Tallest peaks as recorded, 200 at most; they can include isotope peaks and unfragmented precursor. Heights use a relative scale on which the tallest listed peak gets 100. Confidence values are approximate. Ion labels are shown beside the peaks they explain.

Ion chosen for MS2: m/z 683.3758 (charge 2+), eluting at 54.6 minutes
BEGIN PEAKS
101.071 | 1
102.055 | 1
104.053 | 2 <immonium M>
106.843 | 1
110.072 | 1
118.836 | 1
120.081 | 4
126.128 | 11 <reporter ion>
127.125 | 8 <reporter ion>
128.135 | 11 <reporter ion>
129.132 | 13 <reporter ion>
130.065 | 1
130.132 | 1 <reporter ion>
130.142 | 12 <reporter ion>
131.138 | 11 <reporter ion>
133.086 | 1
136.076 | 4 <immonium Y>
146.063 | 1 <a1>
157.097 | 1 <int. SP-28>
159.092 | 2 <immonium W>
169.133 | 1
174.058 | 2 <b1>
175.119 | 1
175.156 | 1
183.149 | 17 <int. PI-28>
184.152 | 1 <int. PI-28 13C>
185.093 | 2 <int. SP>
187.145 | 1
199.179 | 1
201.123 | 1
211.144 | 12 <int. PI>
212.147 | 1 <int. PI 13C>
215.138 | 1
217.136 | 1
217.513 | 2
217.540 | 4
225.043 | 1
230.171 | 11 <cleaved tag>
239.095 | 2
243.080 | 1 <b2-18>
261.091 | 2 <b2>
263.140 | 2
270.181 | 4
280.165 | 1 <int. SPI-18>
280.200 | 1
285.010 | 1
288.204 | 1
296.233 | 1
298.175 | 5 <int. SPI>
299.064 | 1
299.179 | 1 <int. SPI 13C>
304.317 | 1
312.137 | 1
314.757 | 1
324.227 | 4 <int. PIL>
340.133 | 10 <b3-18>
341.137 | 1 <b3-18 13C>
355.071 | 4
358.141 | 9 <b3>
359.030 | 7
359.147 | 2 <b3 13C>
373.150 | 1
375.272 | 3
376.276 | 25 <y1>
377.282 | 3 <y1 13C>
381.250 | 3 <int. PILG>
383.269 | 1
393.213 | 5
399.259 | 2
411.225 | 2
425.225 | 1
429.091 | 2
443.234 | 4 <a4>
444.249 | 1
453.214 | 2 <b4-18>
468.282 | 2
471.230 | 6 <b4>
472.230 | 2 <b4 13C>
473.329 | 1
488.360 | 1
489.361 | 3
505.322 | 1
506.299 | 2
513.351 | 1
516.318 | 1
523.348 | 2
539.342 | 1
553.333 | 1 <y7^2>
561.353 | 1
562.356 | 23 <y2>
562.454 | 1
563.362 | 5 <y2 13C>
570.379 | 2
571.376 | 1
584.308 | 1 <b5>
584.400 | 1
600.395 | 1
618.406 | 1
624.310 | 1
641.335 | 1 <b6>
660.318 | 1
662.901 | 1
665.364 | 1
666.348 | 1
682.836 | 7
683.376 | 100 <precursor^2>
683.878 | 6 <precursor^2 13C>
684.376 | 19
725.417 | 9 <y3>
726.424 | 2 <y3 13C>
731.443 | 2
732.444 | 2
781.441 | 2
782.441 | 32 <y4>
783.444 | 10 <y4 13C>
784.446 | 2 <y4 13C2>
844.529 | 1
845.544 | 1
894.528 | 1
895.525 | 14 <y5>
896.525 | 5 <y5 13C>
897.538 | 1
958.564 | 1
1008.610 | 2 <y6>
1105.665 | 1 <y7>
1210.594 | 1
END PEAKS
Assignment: [+42.0106]-MSPILGYWK[+229.1629] (99%)
Mods: acetylation on the N-terminus and a TMT 6/10/11-plex tag on K9
Monoisotopic mass: 1364.7365 Da
Backbone bonds with an ion: 8 of 8
Taxon: Schistosoma japonicum
Order not fixed by the main ion series: none

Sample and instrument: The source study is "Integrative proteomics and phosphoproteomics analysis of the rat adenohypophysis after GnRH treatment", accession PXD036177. The origin of the sample is Rattus norvegicus. The sample: material: adenohypophysis; multiplexed conditions: negative control and GnRH (gonadorelin) treated. The proteins underwent trypsin digestion. MS instrument: Q Exactive HF | fragmentation: HCD.